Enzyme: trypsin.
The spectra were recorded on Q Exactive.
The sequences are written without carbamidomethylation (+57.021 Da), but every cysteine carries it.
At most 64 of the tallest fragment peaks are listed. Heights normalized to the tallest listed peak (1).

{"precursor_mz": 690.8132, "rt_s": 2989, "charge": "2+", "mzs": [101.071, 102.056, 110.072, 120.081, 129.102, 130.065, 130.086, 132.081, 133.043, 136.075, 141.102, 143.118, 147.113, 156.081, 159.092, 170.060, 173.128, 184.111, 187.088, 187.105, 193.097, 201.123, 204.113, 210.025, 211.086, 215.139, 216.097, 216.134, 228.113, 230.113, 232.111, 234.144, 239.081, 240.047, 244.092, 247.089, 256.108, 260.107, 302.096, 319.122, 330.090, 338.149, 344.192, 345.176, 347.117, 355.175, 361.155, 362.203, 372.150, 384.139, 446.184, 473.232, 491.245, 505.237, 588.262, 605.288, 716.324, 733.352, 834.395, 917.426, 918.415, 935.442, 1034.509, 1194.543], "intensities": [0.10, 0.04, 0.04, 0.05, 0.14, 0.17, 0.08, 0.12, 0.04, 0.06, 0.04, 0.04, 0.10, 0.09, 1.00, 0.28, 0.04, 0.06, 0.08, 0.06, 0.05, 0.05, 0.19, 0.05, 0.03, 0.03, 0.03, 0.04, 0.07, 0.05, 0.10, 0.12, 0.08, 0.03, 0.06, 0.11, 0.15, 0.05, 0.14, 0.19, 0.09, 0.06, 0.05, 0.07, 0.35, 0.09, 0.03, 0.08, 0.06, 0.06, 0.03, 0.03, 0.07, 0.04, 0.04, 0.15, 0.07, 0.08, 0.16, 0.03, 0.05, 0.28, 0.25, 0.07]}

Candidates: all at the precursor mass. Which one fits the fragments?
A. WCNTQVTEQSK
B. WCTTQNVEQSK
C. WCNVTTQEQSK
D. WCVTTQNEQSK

D fits best.

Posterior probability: 0.99
Peak labels:
101.071 immonium Q
102.056 immonium E
129.102 y1-H2O+
130.086 y1-NH3+
133.043 immonium C(cam)
147.113 y1+
159.092 immonium W
173.128 internal VT-CO
201.123 internal VT
216.097 internal QS
216.134 y2-H2O+
230.113 internal TQ
232.111 internal CV-CO
234.144 y2+
244.092 internal NE
260.107 internal CV
319.122 a2+
344.192 y3-H2O+
345.176 y3-NH3+
347.117 b2+
361.155 internal CVT
362.203 y3+
372.150 internal QNE
446.184 b3+
473.232 y4-H2O+
491.245 y4+
588.262 y5-NH3+
605.288 y5+
716.324 y6-NH3+
733.352 y6+
834.395 y7+
917.426 y8-H2O+
918.415 y8-NH3+
935.442 y8+
1034.509 y9+
1194.543 y10+